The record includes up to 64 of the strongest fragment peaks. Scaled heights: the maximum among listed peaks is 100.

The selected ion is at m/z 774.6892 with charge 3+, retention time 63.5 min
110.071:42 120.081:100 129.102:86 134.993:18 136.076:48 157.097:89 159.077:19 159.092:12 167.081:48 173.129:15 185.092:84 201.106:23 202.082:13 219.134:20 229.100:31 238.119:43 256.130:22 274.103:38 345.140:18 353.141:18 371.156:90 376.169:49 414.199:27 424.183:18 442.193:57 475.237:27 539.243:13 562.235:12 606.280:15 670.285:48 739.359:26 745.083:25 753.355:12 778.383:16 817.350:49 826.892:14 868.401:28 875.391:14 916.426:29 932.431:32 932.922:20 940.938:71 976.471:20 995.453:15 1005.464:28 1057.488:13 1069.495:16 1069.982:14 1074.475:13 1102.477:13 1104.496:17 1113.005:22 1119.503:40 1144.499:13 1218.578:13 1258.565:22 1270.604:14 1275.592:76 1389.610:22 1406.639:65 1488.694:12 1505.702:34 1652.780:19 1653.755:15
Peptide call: PSADAPMFVMGVNHEKYDNSL
Probability correct: 0.99
PTMs: none
Molecular formula: C101H152N26O33S2
Precursor error: +0.1 ppm
Bonds covered: 17 of 20
Protein match: Glyceraldehyde-3-phosphate dehydrogenase (GAPDH, P04406)
Location: 124-144
Taxon: Homo sapiens
Stretches of unproven order: K16-D18, S20-L21
Fragment matches: 110.071 is Imm-H | 120.081 is Imm-F | 136.076 is Imm-Y | 157.097 is a_2 | 159.077 is int. SA | 167.081 is b_2-H2O | 185.092 is b_2 | 201.106 is int. PM-CO | 202.082 is int. NS | 219.134 is y_2 | 229.100 is int. PM | 238.119 is b_3-H2O | 256.130 is b_3 | 274.103 is int. SAD | 345.140 is int. SADA | 353.141 is b_4-H2O | 371.156 is b_4 | 376.169 is int. PMF | 414.199 is a_5 | 424.183 is b_5-H2O | 442.193 is b_5 | 475.237 is int. PMFV | 539.243 is b_6 | 606.280 is int. PMFVM | 670.285 is b_7 | 739.359 is y_6 | 753.355 is y_13++ | 817.350 is b_8 | 826.892 is y_14++ | 868.401 is y_7 | 916.426 is b_9 | 932.431 is y_16-NH3++ | 940.938 is y_16++ | 976.471 is y_17++ | 995.453 is b_18++ | 1005.464 is y_8 | 1069.495 is y_19++ | 1102.477 is y_9-NH3 | 1104.496 is b_11 | 1113.005 is y_20++ | 1119.503 is y_9 | 1218.578 is y_10 | 1258.565 is y_11-NH3 | 1275.592 is y_11 | 1389.610 is y_12-NH3 | 1406.639 is y_12 | 1488.694 is y_13-NH3 | 1505.702 is y_13 | 1652.780 is y_14

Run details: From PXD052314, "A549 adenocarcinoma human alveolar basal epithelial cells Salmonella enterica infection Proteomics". The study's record names Escherichia coli and Homo sapiens. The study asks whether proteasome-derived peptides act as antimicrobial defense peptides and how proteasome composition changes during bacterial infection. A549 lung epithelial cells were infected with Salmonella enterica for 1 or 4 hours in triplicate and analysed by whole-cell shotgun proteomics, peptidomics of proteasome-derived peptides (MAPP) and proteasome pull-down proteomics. Conditions of this sample: strain: A549; material: cells. The peptides were not produced by a protease digestion step. Instrument: Orbitrap Exploris 480 (fragmentation by HCD).